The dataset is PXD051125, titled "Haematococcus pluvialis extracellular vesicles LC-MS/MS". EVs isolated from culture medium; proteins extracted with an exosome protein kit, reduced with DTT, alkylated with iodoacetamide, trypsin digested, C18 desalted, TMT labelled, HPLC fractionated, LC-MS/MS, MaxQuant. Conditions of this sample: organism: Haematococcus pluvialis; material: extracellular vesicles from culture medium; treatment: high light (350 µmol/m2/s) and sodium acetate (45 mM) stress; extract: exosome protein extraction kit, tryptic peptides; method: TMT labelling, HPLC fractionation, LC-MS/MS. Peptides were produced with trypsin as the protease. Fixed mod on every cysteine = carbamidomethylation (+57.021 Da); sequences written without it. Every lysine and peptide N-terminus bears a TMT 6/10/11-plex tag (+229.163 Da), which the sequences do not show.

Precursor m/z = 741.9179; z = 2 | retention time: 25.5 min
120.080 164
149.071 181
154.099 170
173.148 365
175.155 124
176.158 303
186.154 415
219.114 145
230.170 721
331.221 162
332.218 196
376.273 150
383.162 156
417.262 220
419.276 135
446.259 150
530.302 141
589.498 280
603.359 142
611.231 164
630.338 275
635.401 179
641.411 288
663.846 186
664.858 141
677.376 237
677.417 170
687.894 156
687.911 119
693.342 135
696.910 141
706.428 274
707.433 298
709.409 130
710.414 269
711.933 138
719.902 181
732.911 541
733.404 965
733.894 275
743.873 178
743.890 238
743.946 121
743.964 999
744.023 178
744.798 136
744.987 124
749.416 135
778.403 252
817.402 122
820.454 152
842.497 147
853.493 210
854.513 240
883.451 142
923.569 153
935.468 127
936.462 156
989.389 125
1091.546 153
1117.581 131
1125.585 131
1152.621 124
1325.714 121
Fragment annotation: 733.404: precursor-NH3++, 230.170: intact tag, 732.911: precursor-H2O++, 630.338: b4, 706.428: y5, 417.262: a2, 853.493: y6, 635.401: y4, 120.080: immonium F, 331.221: b1, 376.273: y1, 935.468: b7, 1152.621: y9
Possible sequences:
#1 TNNAFASATK (75%)